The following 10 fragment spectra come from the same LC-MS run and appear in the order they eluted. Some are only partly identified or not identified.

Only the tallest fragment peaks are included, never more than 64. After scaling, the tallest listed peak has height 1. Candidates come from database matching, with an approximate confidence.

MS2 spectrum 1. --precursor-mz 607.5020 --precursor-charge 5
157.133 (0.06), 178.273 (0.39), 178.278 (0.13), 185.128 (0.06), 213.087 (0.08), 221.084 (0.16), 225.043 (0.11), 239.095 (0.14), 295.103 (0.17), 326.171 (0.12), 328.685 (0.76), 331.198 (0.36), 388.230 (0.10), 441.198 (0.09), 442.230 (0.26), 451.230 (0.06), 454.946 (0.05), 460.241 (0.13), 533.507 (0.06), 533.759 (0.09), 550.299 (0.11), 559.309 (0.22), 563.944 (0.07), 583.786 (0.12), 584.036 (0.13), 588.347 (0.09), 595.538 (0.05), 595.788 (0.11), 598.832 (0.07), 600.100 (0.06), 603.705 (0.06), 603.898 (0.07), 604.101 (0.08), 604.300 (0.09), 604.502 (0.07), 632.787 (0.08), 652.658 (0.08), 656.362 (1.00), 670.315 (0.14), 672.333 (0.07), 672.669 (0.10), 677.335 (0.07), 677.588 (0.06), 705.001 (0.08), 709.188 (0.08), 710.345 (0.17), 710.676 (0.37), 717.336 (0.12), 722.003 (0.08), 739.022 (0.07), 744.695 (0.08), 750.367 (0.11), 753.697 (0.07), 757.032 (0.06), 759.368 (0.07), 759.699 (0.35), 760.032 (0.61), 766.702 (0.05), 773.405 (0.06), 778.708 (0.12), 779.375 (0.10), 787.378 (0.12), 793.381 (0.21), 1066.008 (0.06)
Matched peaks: 331.20 [y3 +PSK]; 460.24 [y4 +E]; 559.31 [y5 +V]; 656.36 [y6 +P]; 328.69 [y6^2+]; 185.13 [b2 +LA]; 451.23 [b4 +EH]; 550.30 [b5 +V]; 717.34 [b12^2+]; 563.94 [b14^3+ +KQ]; 672.33 [b17^3+ +PDL]; 710.68 [b18^3+ +D]; 759.70 [b19^3+ +F]; 793.38 [b20^3+ +T]; 442.23 [y4-18]; 157.13 [a2]; 603.90 [precursor-18^5+]; 604.10 [precursor-17^5+]; 213.09 [internal-PD]; 326.17 [internal-PDL]; 441.20 [internal-PDLD]; 604.30 [precursor-17^5+ 13C]; 604.50 [precursor-17^5+ 13C2]; 672.67 [b17^3+ 13C]; 760.03 [b19^3+ 13C]
Match: LAEHVTYVHMHN[+0.9840]KQPDLDFTPVEPSK
Reliability: medium, 75%
Other candidates: LAEHVTYVHMHNKQ[+0.9840]PDLDFTPVEPSK, very low, 10%

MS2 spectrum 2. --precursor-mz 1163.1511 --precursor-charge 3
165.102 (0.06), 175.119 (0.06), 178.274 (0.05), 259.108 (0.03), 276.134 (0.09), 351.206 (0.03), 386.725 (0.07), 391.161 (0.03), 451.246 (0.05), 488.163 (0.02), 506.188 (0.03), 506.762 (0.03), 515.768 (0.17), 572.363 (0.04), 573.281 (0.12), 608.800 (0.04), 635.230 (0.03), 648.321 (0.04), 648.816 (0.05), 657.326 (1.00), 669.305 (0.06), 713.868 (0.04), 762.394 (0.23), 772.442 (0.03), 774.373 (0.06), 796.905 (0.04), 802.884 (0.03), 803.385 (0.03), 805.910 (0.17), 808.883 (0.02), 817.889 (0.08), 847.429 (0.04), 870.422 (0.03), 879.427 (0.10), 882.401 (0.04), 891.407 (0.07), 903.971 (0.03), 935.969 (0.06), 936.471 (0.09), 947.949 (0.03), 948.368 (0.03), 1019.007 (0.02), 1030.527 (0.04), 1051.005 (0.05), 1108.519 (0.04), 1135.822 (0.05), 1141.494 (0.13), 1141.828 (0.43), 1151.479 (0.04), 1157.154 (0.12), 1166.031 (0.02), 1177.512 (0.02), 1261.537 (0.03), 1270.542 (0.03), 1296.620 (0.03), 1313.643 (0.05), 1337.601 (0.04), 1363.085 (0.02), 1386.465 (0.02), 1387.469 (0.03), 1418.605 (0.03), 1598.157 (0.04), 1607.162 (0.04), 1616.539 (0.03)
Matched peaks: 175.12 [y1 +R]; 572.36 [y4 +LQR]; 351.21 [y5^2+ +E]; 772.44 [y6 +A]; 386.73 [y6^2+]; 451.25 [y7^2+ +E]; 1030.53 [y8 +E]; 515.77 [y8^2+]; 573.28 [y9^2+ +D]; 608.80 [y10^2+ +A]; 1313.64 [y11 +P]; 657.33 [y11^2+]; 713.87 [y12^2+ +L]; 762.39 [y13^2+ +P]; 805.91 [y14^2+ +S]; 879.43 [y15^2+ +M[+15.9949]]; 935.97 [y16^2+ +I]; 1177.51 [y20^2+]; 1270.54 [y22^2+ +GE]; 1363.09 [y24^2+ +NA]; 276.13 [b2 +FQ]; 391.16 [b3 +D]; 506.19 [b4 +D]; 635.23 [b5 +E]; 948.37 [b8 +QNA]; 506.76 [y8-18^2+]; 1296.62 [y11-17]; 648.32 [y11-18^2+]; 648.82 [y11-17^2+]; 796.91 [y14-18^2+]; 847.43 [y15-64^2+]; 870.42 [y15-18^2+]; 903.97 [y16-64^2+]; 1261.54 [y22-18^2+]; 1418.61 [y25-17^2+]; 1598.16 [y28-17^2+]; 259.11 [b2-17]; 1157.15 [precursor-18^3+]; 488.16 [internal-QDDE]; 936.47 [y16^2+ 13C]
Match: FQDDEQNAGEDDNDIM[+15.9949]SPLPADEEAELQRR with an aluminium ion in place of three protons (+23.958 Da); the site is not settled
Reliability: fairly high, 90%

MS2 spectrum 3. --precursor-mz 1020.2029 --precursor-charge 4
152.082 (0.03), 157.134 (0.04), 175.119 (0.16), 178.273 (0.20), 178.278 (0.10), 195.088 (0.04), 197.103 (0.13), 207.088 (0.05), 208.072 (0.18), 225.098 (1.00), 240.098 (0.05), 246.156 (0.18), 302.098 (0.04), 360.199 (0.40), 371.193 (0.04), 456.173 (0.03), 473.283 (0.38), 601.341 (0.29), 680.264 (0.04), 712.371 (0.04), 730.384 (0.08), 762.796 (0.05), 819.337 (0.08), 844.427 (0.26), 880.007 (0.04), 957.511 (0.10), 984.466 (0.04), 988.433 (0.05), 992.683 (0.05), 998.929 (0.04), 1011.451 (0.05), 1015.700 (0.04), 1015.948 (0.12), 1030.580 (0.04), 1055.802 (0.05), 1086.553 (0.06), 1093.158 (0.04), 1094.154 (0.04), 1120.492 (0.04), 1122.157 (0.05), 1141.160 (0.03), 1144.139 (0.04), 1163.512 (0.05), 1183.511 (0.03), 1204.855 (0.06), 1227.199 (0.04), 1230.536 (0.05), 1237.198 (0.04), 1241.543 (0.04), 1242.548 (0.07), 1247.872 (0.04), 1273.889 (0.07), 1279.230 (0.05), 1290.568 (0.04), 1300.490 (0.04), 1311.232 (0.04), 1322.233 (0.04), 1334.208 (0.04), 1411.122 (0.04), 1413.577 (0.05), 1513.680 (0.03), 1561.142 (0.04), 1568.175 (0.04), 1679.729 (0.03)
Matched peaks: 175.12 [y1 +R]; 246.16 [y2 +A]; 360.20 [y3 +N]; 473.28 [y4 +L]; 601.34 [y5 +Q]; 730.38 [y6 +E]; 844.43 [y7 +N]; 957.51 [y8 +I]; 1086.55 [y9 +E]; 225.10 [b2 +SH]; 680.26 [b6]; 762.80 [b13^2+]; 819.34 [b14^2+ +L]; 1561.14 [b28^2+]; 712.37 [y6-18]; 207.09 [b2-18]; 197.10 [a2]; 1015.70 [precursor-18^4+]; 1015.95 [precursor-17^4+]; 302.10 [internal-GED]; 371.19 [internal-IEQ]; 456.17 [internal-PEND]
Match: SHPENDEDREGEELKNN[-17.0265]GESAIEQGEDEINEQLNAR
Reliability: very low, 15%
Other candidates: SHPENDEDREGEELKN[-17.0265]NGESAIEQGEDEINEQLNAR, very low, 15%; SHPENDEDREGEELKNNGESAIEQ[-17.0265]GEDEINEQLNAR, very low, 5%

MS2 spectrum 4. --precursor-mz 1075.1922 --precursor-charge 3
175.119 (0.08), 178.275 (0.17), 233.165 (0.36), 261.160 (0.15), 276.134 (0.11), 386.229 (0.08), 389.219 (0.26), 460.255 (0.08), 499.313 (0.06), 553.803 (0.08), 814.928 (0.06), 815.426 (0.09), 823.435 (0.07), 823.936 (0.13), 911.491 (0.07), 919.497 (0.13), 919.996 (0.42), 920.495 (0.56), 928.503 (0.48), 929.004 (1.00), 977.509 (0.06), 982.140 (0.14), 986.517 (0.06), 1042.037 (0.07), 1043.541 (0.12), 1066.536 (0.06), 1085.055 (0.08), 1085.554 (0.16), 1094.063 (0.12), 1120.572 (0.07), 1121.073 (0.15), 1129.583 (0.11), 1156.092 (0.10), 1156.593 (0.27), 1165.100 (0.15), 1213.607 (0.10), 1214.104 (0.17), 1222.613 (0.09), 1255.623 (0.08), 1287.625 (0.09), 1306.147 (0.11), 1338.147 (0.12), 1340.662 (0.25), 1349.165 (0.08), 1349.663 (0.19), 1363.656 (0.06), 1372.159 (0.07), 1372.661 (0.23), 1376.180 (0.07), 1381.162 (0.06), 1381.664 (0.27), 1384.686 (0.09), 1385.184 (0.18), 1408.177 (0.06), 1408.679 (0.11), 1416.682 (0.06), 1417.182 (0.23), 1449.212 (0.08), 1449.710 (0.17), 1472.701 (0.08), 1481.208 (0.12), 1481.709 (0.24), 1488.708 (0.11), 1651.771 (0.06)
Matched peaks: 175.12 [y1 +R]; 823.94 [y16^2+]; 929.00 [y18^2+ +PI]; 986.52 [y19^2+ +D]; 1094.06 [y21^2+ +SQ]; 1129.58 [y22^2+ +A]; 1165.10 [y23^2+ +A]; 1222.61 [y24^2+ +D]; 1481.71 [y29^2+]; 261.16 [b2 +LF]; 389.22 [b3 +Q]; 460.26 [b4 +A]; 814.93 [y16-18^2+]; 815.43 [y16-17^2+]; 920.00 [y18-18^2+]; 920.50 [y18-17^2+]; 977.51 [y19-18^2+]; 1042.04 [y20-17^2+]; 1085.06 [y21-18^2+]; 1085.55 [y21-17^2+]; 1120.57 [y22-18^2+]; 1121.07 [y22-17^2+]; 1156.09 [y23-18^2+]; 1156.59 [y23-17^2+]; 1213.61 [y24-18^2+]; 1214.10 [y24-17^2+]; 1408.68 [y28-18^2+]; 1472.70 [y29-18^2+]; 233.17 [a2]; 276.13 [internal-FQ]
Match: LFQASTMDAASQDPIGGLNQ[+0.9840]ASGTSLSEIRR selected as M+1
Reliability: fairly high, 90%
Stretches of unproven order: L1-F2, S5-M7, S11-Q12, P14-I15, G16-R30

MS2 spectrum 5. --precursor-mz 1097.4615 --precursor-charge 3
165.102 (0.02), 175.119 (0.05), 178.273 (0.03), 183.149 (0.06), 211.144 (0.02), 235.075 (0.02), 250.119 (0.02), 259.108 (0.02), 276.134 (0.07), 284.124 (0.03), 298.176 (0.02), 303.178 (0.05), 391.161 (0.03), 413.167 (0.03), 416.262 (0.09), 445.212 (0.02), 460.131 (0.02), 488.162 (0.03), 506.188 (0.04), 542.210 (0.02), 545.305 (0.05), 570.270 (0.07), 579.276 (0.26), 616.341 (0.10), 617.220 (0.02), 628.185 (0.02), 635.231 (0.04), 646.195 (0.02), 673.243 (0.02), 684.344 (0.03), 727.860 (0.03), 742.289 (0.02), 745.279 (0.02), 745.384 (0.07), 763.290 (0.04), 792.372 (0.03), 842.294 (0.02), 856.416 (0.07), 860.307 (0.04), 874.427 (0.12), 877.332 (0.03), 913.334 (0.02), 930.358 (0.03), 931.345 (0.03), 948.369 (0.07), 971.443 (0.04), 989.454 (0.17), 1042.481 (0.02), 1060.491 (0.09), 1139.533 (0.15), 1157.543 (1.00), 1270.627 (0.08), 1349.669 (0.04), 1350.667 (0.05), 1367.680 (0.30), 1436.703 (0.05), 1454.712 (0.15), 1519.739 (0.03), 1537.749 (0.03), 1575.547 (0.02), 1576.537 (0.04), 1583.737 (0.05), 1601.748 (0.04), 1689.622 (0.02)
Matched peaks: none made
Match: unknown

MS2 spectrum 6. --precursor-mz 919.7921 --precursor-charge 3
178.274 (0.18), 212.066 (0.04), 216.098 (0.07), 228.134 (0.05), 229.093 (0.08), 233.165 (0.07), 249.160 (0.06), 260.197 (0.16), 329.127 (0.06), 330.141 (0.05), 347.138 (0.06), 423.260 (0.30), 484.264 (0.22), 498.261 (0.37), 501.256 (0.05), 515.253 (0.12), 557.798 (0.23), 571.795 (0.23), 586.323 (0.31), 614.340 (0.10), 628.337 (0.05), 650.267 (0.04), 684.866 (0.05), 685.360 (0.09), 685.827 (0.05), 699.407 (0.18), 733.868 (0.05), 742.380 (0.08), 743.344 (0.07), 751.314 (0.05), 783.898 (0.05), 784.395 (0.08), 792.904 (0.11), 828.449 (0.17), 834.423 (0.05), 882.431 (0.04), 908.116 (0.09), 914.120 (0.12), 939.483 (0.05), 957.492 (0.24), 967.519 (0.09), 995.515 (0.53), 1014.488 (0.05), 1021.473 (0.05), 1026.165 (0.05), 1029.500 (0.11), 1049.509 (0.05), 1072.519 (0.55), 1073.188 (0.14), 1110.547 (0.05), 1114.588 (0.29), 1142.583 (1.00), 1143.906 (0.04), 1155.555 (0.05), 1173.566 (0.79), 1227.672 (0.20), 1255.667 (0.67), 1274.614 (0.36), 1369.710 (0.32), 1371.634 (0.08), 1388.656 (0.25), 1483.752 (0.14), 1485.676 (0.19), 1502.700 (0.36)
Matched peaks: 260.20 [y2 +IK]; 423.26 [y3 +Y]; 586.32 [y4 +Y]; 699.41 [y5 +L]; 828.45 [y6 +E]; 957.49 [y7 +E]; 1072.52 [y8 +D]; 1173.57 [y9 +T]; 1274.61 [y10 +T]; 1388.66 [y11 +N]; 1502.70 [y12 +N]; 995.52 [b8]; 498.26 [b8^2+]; 1142.58 [b9 +F]; 571.80 [b9^2+]; 1255.67 [b10 +I]; 628.34 [b10^2+]; 1369.71 [b11 +N]; 685.36 [b11^2+]; 1483.75 [b12 +N]; 742.38 [b12^2+]; 792.90 [b13^2+ +T]; 939.48 [y7-18]; 1155.56 [y9-18]; 1371.63 [y11-17]; 685.83 [y11-18^2+]; 1485.68 [y12-17]; 743.34 [y12-17^2+]; 733.87 [b12-17^2+]; 783.90 [b13-18^2+]; 784.40 [b13-17^2+]; 834.42 [b14-18^2+]; 1021.47 [b17-17^2+]; 967.52 [a8]; 1114.59 [a9]; 1227.67 [a10]; 914.12 [precursor-17^3+]; 216.10 [internal-NT]; 228.13 [internal-IN]; 229.09 [internal-NN]; 330.14 [internal-NNT]
Match: KILD[-18.0106]EREEFINNTTDEELYYIK
Reliability: very low, 30%
Other candidates: KILDERE[-18.0106]EFINNTTDEELYYIK, very low, 20%; KILDEREE[-18.0106]FINNTTDEELYYIK, very low, 20%; KILDE[-18.0106]REEFINNTTDEELYYIK, very low, 20%

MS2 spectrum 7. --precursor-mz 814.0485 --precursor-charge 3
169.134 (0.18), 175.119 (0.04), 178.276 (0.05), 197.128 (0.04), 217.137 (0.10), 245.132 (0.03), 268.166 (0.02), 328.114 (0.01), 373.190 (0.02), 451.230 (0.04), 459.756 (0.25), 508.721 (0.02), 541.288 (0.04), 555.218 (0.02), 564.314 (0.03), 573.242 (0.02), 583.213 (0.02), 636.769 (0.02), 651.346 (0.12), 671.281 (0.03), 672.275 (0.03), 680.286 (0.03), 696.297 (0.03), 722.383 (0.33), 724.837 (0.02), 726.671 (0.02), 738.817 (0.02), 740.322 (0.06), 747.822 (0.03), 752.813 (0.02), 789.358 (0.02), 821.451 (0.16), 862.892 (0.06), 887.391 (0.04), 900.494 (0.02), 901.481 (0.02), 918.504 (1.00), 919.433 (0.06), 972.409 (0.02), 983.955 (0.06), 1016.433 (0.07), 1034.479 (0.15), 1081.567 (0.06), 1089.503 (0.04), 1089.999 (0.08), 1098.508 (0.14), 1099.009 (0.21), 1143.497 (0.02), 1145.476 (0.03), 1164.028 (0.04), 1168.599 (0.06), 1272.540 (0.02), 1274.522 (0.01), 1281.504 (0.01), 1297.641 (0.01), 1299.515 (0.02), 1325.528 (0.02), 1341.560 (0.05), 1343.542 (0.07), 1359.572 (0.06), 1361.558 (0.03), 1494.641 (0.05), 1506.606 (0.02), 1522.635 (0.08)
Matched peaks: 175.12 [y1 +R]; 451.23 [y3 +FE]; 564.31 [y4 +L]; 651.35 [y5 +S]; 722.38 [y6 +A]; 821.45 [y7 +V]; 918.50 [y8 +P]; 459.76 [y8^2+]; 1081.57 [y9 +Y]; 541.29 [y9^2+]; 1168.60 [y10 +S]; 1297.64 [y11 +E]; 789.36 [y13^2+ +E[+21.9819]E]; 862.89 [y14^2+ +F]; 919.43 [y15^2+ +I]; 983.96 [y16^2+ +E]; 1034.48 [y17^2+ +T]; 1098.51 [y18^2+ +Q]; 1164.03 [y19^2+ +M]; 245.13 [b2 +LM]; 373.19 [b3 +Q]; 1143.50 [b9]; 1272.54 [b10 +E]; 1359.57 [b11 +S]; 1522.64 [b12 +Y]; 900.49 [y8-18]; 901.48 [y8-17]; 1089.50 [y18-18^2+]; 1090.00 [y18-17^2+]; 1341.56 [b11-18]; 217.14 [a2]; 1494.64 [a12]; 169.13 [internal-PV-28]; 197.13 [internal-PV]; 268.17 [internal-PVA]; 1099.01 [y18^2+ 13C]
Match: LMQTEIFEEESYPVASLFER with a sodium ion in place of a proton (+21.982 Da); the site is not settled
Reliability: fairly high, 90%

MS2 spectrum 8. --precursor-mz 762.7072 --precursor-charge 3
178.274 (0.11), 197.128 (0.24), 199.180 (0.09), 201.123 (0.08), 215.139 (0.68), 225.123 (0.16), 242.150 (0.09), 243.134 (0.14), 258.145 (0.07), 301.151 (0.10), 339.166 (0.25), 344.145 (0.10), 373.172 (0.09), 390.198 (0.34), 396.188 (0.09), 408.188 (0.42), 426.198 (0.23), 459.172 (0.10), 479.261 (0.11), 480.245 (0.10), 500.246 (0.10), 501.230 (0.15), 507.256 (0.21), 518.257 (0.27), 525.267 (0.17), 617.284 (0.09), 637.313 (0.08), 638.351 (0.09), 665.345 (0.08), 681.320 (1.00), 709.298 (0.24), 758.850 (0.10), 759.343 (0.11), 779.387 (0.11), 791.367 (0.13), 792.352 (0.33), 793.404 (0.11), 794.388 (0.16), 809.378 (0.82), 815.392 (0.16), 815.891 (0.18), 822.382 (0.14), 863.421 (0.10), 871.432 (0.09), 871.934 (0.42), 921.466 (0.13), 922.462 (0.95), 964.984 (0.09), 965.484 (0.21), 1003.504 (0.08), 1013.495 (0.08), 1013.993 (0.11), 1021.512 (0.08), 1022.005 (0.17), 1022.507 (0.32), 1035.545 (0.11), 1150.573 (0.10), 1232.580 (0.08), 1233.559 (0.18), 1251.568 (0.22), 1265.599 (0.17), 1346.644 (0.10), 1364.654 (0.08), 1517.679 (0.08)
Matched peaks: 390.20 [y3 +NEK]; 518.26 [y4 +Q]; 681.32 [y5 +Y]; 809.38 [y6 +Q]; 922.46 [y7 +L]; 1035.55 [y8 +I]; 1150.57 [y9 +D]; 1265.60 [y10 +D]; 1517.68 [y12 +D[+23.9581]L]; 759.34 [y12^2+]; 243.13 [b2 +EL]; 1021.51 [b9]; 1251.57 [b11 +DD]; 1364.65 [b12 +I]; 258.15 [y2-18]; 373.17 [y3-17]; 500.25 [y4-18]; 501.23 [y4-17]; 791.37 [y6-18]; 792.35 [y6-17]; 396.19 [y6-18^2+]; 863.42 [y14-18^2+]; 1013.50 [y17-18^2+]; 225.12 [b2-18]; 339.17 [b3-18]; 426.20 [b4-18]; 525.27 [b5-18]; 638.35 [b6-18]; 1003.50 [b9-18]; 1233.56 [b11-18]; 1346.64 [b12-18]; 215.14 [a2]; 242.15 [internal-LQ]; 301.15 [internal-NSV]; 344.15 [internal-LDD]; 1013.99 [y17-18^2+ 13C]
Match: ELNSVIIDLDDILQYQNEK, carrying an aluminium ion in place of three protons (+23.958 Da) at an undetermined site
Reliability: fairly high, 90%

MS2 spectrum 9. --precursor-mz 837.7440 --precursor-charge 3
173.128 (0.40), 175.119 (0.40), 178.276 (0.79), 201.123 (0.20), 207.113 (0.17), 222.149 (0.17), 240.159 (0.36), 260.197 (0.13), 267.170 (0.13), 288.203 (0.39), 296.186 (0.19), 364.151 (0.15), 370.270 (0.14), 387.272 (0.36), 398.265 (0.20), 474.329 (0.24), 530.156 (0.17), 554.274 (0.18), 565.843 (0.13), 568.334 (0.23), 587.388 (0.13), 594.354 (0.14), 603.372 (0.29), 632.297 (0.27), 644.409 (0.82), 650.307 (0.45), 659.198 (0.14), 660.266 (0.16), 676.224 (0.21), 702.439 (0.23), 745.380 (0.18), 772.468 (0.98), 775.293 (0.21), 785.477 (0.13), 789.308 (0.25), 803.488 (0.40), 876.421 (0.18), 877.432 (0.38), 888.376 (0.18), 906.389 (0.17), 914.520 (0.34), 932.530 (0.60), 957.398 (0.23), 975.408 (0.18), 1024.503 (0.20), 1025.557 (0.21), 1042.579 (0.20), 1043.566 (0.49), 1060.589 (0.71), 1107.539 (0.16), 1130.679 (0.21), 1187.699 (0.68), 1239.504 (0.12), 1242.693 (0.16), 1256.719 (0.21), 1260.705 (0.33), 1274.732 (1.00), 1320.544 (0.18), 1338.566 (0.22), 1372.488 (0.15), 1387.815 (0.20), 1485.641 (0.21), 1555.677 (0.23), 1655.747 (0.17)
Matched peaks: 260.20 [y2 +LK]; 474.33 [y4 +TL]; 603.37 [y5 +E]; 702.44 [y6 +V]; 803.49 [y7 +T]; 932.53 [y8 +E]; 1060.59 [y9 +Q]; 1260.71 [y11 +SL]; 201.12 [b2 +IS]; 660.27 [b7]; 789.31 [b8 +E]; 888.38 [b9 +V]; 975.41 [b10 +S]; 785.48 [y7-18]; 914.52 [y8-18]; 1042.58 [y9-18]; 1043.57 [y9-17]; 1242.69 [y11-18]; 957.40 [b10-18]; 1320.54 [b13-18]; 173.13 [a2]; 364.15 [internal-SFE]
Match: ISM[+15.9949]GS[-18.0106]GEEVSFESLQETVETLLK
Reliability: very low, 35%
Other candidates: ISM[+15.9949]GSGE[-18.0106]EVSFESLQETVETLLK, very low, 25%; ISM[+15.9949]GSGEEVS[-18.0106]FESLQETVETLLK, very low, 15%; ISM[+15.9949]GSGEE[-18.0106]VSFESLQETVETLLK, very low, 10%

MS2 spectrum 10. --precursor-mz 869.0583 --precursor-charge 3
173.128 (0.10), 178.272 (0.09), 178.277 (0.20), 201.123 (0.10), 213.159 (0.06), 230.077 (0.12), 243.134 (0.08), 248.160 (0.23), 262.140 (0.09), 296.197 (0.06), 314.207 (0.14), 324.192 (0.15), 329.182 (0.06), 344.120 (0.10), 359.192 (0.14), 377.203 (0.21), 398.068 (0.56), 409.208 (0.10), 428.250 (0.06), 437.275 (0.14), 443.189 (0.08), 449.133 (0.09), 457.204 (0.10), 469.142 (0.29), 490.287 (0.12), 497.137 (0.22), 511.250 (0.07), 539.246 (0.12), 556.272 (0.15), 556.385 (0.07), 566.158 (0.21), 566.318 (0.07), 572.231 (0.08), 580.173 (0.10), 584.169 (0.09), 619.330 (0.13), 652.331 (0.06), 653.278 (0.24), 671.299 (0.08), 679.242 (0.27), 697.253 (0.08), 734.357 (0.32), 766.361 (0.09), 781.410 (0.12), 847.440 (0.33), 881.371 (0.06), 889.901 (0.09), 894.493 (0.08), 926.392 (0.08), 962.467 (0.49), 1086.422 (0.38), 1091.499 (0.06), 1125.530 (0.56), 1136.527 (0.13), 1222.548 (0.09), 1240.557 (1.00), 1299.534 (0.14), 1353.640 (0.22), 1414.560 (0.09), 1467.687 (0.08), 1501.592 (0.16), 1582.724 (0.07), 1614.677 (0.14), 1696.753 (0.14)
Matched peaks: 248.16 [y2 +TK]; 377.20 [y3 +E]; 490.29 [y4 +I]; 619.33 [y5 +E]; 734.36 [y6 +D]; 847.44 [y7 +L]; 962.47 [y8 +D]; 1125.53 [y9 +Y]; 1240.56 [y10 +D]; 1353.64 [y11 +L]; 1467.69 [y12 +N]; 1696.75 [y14 +DN]; 398.07 [b3 +DC[+47.9847]M]; 497.14 [b4 +V]; 584.17 [b5 +S]; 697.25 [b6 +L]; 359.19 [y3-18]; 1222.55 [y10-18]; 889.90 [y15-17^2+]; 566.16 [b5-18]; 679.24 [b6-18]; 469.14 [a4]; 173.13 [internal-SL-28]; 201.12 [internal-SL]; 213.16 [internal-IV]; 230.08 [internal-DN]; 243.13 [internal-EI]; 296.20 [internal-SLI-18]; 314.21 [internal-SLI]; 344.12 [internal-DNN]; 443.19 [internal-VDNN]; 457.20 [internal-DNNL]
Match: DC[+47.9847]MVSLIVDNNLDYDLDEIETK
Reliability: fairly high, 85%
Precursor error: +2.8 ppm; Stretches of unproven order: D1-M3, I7-V8, D9-N10, T21-K22

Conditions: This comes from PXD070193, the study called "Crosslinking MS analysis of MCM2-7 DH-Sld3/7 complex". The sample was prepared from Saccharomyces cerevisiae. BS3-crosslinked complex, glycerol gradient purified, acetone precipitated, reduced, alkylated, LysC/trypsin digested, C18 StageTip desalted, Superdex 30 SEC fractionated; nanoLC-MS/MS on Orbitrap Fusion Lumos. Conditions of this sample: run type: fraction series; material: purified MCM2-7 double hexamer-Sld3/Sld7 protein complex; treatment: BS3 crosslinking; dose: 5 mM BS3; extract: tryptic peptides, size exclusion enriched crosslinked peptides; fraction: SEC fraction 7. Proteolysis was carried out with trypsin. Acquired on Orbitrap Fusion Lumos.